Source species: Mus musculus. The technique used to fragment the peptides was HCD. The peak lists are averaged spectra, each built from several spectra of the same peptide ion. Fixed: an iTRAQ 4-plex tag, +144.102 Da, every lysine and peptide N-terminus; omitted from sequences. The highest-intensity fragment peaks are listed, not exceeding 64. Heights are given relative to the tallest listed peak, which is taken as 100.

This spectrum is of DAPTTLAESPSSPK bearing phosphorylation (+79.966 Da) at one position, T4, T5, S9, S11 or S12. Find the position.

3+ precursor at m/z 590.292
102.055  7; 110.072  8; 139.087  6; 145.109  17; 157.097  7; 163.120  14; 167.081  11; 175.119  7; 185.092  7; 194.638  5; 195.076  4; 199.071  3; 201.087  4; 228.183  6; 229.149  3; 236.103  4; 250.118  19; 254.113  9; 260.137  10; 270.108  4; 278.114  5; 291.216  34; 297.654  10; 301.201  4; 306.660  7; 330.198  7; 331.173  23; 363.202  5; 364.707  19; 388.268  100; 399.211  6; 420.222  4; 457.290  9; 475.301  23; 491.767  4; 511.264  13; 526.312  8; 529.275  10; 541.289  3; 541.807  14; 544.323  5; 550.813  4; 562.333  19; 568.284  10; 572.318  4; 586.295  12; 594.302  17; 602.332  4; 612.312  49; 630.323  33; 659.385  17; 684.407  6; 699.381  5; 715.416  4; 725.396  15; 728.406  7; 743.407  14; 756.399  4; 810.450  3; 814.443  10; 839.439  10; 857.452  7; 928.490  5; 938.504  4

y5++ at 330.198, y4 at 562.333 and y5 at 659.385: consistent with S9, not with S11. Ion evidence (y3 at 475.301, y4 at 562.333 and y5 at 659.385) fits S9, not S12. Supporting ion data: b5 at 630.323, b6 at 743.407 and b7 at 814.443. Fit: S9, not T5. The modification lies on S9, hence DAPTTLAES(ph)PSSPK.

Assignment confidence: firm
Peak identities: y2 388.268; b5-H2O 612.312; y1 291.216; b5 630.323; y3 475.301; b2 331.173; y6-H3PO4++ 364.707; y4 562.333; cleaved tag 145.109; y5 659.385; b6-H2O 725.396; b6 743.407; b4-H2O 511.264; internal PS-H2O 167.081; b7 814.443; b1 260.137; b4 529.275; y3-H2O 457.290; y6-H3PO4 728.406; internal PS 185.092; y7-H3PO4 857.452; y5++ 330.198; Imm-E 102.055; internal PS-CO 157.097; y2++ 194.638; y8-H3PO4 928.490; y4-H2O 544.323; internal AE 201.087; a6 715.416; a5 602.332; y3-H2O++ 229.149